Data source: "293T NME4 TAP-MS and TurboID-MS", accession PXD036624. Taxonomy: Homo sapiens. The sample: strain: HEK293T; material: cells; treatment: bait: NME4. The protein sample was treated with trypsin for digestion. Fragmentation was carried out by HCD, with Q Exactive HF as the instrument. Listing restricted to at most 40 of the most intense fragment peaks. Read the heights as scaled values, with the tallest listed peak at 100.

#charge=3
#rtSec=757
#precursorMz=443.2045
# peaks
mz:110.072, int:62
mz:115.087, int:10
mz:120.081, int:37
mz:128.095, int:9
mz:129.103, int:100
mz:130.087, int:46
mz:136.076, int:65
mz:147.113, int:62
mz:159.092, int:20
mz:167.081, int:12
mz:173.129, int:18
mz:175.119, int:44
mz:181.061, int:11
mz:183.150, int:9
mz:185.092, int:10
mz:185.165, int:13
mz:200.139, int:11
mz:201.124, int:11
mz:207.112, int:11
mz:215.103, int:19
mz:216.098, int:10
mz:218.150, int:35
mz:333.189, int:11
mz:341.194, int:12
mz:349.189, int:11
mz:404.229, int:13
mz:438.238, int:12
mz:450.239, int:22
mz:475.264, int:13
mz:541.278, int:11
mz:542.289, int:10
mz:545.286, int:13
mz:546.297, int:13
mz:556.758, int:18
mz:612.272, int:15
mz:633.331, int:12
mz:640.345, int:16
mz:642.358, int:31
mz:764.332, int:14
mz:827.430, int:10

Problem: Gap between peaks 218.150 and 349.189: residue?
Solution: The separation is 131.039, consistent with methionine (M) at residue mass 131.040.

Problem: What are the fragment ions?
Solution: 120.081: F immonium, 129.103: y1-H2O, 130.087: y1-NH3, 147.113: y1, 200.139: y2-H2O, 201.124: y2-NH3, 216.098: b2, 218.150: y2, 349.189: y3, 450.239: y4, 556.758: y9^2, 612.272: y10-NH3^2

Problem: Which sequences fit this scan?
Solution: SQDRDFETMAK 0.99

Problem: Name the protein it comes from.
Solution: 12S rRNA N(4)-cytidine methyltransferase METTL15 (METTL15, A6NJ78), residues 60 to 70 (shared; other genes: 1).

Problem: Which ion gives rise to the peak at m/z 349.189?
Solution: m/z 349.189 is assigned as y3, that is, the last 3 residues (MAK), charge 1+.